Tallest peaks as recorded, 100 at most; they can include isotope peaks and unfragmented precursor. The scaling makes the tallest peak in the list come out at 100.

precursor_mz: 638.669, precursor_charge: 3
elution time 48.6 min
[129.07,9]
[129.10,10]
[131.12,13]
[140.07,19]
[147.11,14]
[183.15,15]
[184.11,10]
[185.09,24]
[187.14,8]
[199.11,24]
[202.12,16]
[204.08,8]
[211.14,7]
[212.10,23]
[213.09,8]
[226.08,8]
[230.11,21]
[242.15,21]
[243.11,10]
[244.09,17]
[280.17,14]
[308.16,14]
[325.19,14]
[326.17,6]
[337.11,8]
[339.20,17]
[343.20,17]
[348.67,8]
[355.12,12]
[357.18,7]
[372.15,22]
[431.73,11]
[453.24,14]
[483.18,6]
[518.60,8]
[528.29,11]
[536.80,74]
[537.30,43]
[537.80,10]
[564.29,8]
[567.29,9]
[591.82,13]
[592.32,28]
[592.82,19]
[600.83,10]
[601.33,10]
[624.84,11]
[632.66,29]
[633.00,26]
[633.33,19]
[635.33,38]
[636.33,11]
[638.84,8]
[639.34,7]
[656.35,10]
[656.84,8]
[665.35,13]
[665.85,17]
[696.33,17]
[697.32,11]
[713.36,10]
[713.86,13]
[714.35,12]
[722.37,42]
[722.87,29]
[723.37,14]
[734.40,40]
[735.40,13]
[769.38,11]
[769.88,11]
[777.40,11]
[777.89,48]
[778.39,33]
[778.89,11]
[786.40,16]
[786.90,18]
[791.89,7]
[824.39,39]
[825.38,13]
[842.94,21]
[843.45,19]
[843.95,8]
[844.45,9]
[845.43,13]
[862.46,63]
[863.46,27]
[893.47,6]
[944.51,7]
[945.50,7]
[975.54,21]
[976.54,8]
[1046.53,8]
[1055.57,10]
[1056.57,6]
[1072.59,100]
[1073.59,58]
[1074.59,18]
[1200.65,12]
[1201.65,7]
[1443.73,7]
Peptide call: QTLQNEQPLQVARC(cam)TK
Certainty: very strong
Molecular formula: C79H136N26O27S | Intensity explained: 82% | Cleavages seen: 13 of 15 | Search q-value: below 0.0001 | Protein match: 26S proteasome regulatory subunit 7 (LOC113499378, A0A7E5W5Z7) | Observed mass: 1912.985 Da
Peak annotations:
| m/z | ion |
|---|---|
| 129.10 | y1-H2O |
| 147.11 | y1 |
| 183.15 | int. PL-CO |
| 202.12 | a2 |
| 211.14 | int. PL |
| 212.10 | b2-H2O |
| 213.09 | b2-NH3 |
| 226.08 | int. NE-H2O |
| 230.11 | b2 |
| 242.15 | int. LQ |
| 243.11 | int. QN |
| 244.09 | int. NE |
| 325.19 | b3-H2O |
| 326.17 | b3-NH3 |
| 339.20 | int. QPL |
| 343.20 | b3 |
| 372.15 | int. QNE |
| 431.73 | y7++ |
| 453.24 | b4-H2O |
| 528.29 | y9-NH3++ |
| 536.80 | y9++ |
| 537.30 | y9++ isotope |
| 537.80 | y9++ 2nd isotope |
| 564.29 | y4 |
| 567.29 | b5-H2O |
| 591.82 | y10-H2O++ |
| 592.32 | y10-NH3++ |
| 592.82 | y10-NH3++ isotope |
| 600.83 | y10++ |
| 601.33 | y10++ isotope |
| 632.66 | parent-H2O+++ |
| 633.00 | parent-H2O+++ isotope |
| 633.33 | parent-H2O+++ 2nd isotope |
| 635.33 | y5 |
| 636.33 | y5 isotope |
| 656.35 | y11-H2O++ |
| 656.84 | y11-H2O++ isotope |
| 665.35 | y11++ |
| 665.85 | y11++ isotope |
| 696.33 | b6-H2O |
| 713.86 | y12-NH3++ |
| 722.37 | y12++ |
| 722.87 | y12++ isotope |
| 723.37 | y12++ 2nd isotope |
| 734.40 | y6 |
| 735.40 | y6 isotope |
| 777.40 | y13-H2O++ |
| 777.89 | y13-NH3++ |
| 778.39 | y13-NH3++ isotope |
| 778.89 | y13-NH3++ 2nd isotope |
| 786.40 | y13++ |
| 786.90 | y13++ isotope |
| 824.39 | b7-H2O |
| 842.94 | y14++ |
| 843.45 | y14++ isotope |
| 843.95 | y14++ 2nd isotope |
| 844.45 | y14++ 3rd isotope |
| 845.43 | y7-NH3 |
| 862.46 | y7 |
| 863.46 | y7 isotope |
| 893.47 | y15++ |
| 975.54 | y8 |
| 976.54 | y8 isotope |
| 1055.57 | y9-NH3 |
| 1056.57 | y9-NH3 isotope |
| 1072.59 | y9 |
| 1073.59 | y9 isotope |
| 1074.59 | y9 2nd isotope |
| 1200.65 | y10 |
| 1201.65 | y10 isotope |
| 1443.73 | y12 |

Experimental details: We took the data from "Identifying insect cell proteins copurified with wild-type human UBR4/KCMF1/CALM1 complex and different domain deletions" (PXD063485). Taxonomy: Trichoplusia ni. The sample: strain: High Five cells; material: purified recombinant human UBR4/KCMF1/CALM1 complex with copurified insect proteins; extract: HisTrap affinity and size-exclusion purification. The digest was prepared with trypsin. Note that the data were acquired on Orbitrap Exploris 480 with HCD fragmentation.